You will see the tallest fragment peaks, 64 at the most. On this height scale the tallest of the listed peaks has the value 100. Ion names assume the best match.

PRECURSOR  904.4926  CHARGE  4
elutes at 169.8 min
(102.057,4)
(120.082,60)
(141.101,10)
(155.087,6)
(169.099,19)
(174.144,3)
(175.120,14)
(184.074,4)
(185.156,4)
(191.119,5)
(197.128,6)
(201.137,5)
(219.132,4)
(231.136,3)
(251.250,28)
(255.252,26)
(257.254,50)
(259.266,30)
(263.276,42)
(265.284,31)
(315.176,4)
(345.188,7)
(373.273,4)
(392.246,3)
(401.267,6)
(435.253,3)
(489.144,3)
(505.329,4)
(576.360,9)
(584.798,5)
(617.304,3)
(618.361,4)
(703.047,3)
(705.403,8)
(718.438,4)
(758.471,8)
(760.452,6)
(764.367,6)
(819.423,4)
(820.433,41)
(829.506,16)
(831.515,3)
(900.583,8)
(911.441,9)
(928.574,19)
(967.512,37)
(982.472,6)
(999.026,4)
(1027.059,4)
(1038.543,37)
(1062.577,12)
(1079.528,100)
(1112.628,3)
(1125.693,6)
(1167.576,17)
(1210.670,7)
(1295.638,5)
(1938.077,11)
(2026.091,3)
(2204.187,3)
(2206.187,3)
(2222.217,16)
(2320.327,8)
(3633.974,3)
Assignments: {"imm(F)": 120.082, "y1": 175.120, "internal VP": 197.128, "b1": 392.246, "b2": 505.329, "b3": 576.360, "y5": 617.304, "b4": 705.403, "internal K[TMTpro]DAV": 718.438, "internal PIK[TMTpro]D": 758.471, "y6": 764.367, "b5": 820.433, "internal PIK[TMTpro]DA": 829.506, "y7": 911.441, "internal PIK[TMTpro]DAV": 928.574, "b6": 967.512, "y8": 982.472, "b13^2+": 1027.059, "b7": 1038.543, "b14^2+": 1062.577, "y9": 1079.528, "b8": 1167.576, "b17-NH3^2+": 1210.670, "b9": 1295.638, "b12": 1938.077, "b15-NH3": 2206.187, "y18": 2320.327}
Rank 1: [TMTpro]-SLAEDFAEQPIK[TMTpro]DAVITVPAFFNQAER
Match probability: 0.99
Alternatives: none
Modified residues: a TMTpro tag on the N-terminus and a TMTpro tag on K12
Elemental formula: C152[13C]14H258N36[15N]4O49
Calculated monoisotopic mass: 3613.9277 Da
Precursor mass error: +3.7 ppm
Bonds covered: 18 of 26
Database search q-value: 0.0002

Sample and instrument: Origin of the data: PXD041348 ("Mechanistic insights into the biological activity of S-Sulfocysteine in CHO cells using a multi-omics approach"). The analysed material came from Cricetulus griseus. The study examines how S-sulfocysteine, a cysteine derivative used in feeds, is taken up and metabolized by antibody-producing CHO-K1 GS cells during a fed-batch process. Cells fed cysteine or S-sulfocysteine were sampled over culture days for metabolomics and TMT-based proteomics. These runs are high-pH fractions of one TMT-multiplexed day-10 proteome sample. Protein cleavage by trypsin. Measured on timsTOF Pro.